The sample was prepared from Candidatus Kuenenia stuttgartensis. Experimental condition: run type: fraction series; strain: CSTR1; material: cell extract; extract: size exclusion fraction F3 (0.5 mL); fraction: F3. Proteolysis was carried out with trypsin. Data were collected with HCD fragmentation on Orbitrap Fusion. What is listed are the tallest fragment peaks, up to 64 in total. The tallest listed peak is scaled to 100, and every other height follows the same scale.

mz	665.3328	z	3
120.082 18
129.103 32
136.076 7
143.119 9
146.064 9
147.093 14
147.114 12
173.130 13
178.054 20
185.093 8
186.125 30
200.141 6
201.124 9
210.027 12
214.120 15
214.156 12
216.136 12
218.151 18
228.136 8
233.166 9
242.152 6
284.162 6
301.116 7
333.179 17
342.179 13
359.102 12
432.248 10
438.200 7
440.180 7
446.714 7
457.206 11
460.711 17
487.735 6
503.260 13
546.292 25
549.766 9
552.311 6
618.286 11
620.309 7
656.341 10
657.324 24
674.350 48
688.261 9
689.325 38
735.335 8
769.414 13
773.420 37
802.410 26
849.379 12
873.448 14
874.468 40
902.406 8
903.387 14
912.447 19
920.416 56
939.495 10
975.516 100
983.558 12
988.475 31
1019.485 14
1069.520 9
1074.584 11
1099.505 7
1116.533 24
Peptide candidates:
1. SKQEFDNAVTTVQNVDAK (prob. 99%)
Modifications: none
Precursor error: +0.7 ppm
Intensity explained: 61%
Backbone bonds with an ion: 14 of 17
Protein: Similar to ResB-like c-type cytochrome synthesis protein (resB, Q1PZJ2)
Taxon: Kuenenia stuttgartiensis
Observed mass: 1992.977 Da
Specificity: one end was not made by the enzyme
Peak identities: y(1) (147.11) | y(2) (218.15) | y(3) (333.18) | y(4) (432.25) | y(5) (546.29) | y(6) (674.35) | y(7) (773.42) | y(8) (874.47) | y(9) (975.52) | y(10) (1074.58) | b(2) (216.14) | b(5) (620.31) | b(6) (735.34) | b(7) (849.38) | b(8) (920.42) | b(8)^2 (460.71) | b(9) (1019.49) | y(1)-H2O (129.10) | y(2)-H2O (200.14) | y(2)-NH3 (201.12) | y(6)-H2O (656.34) | y(6)-NH3 (657.32) | b(8)-H2O (902.41) | b(8)-NH3 (903.39) | int(NV-CO) (186.13) | int(NV) (214.12) | int(VQ) (228.14) | int(DNA) (301.12) | int(VQN) (342.18) | int(QNVD) (457.21) | imm(F) (120.08)